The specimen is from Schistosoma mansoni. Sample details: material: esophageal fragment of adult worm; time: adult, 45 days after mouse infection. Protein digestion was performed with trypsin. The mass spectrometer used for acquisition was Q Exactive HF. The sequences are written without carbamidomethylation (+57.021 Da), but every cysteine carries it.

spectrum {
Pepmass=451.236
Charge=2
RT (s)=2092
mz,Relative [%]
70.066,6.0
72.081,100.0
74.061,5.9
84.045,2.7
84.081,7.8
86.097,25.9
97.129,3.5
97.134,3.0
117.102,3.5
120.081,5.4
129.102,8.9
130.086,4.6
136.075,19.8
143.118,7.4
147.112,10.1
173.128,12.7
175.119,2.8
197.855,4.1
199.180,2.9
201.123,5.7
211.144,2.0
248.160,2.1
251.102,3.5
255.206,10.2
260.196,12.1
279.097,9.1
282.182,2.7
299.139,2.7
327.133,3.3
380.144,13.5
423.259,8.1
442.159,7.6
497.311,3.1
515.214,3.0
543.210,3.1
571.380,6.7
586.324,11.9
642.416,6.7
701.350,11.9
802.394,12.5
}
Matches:
1) VTDYYLK 99%
Modified residues: none | Chemical formula: C43H64N8O13 | Theoretical neutral mass: 900.4593 Da | Share of listed intensity explained: 79% | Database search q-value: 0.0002 | From protein: Putative vesicle-associated membrane protein (Vamp) (G4VKP4) | Position in protein: 237-243 | Residues the ladder does not order: none
Annotated peaks: 72.081 [imm. V], 86.097 [imm. L/I], 136.075 [imm. Y], 380.144 [internal-TDY], 173.128 [a2], 802.394 [y6], 260.196 [y2], 701.350 [y5], 586.324 [y4], 147.112 [y1], 279.097 [internal-DY], 129.102 [y1-H2O], 423.259 [y3], 84.081 [imm. K-NH3], 442.159 [internal-DYY], 74.061 [imm. T], 201.123 [b2], 130.086 [y1-NH3], 251.102 [internal-DY-CO], 327.133 [internal-YY], 543.210 [internal-TDYY], 299.139 [internal-YY-CO]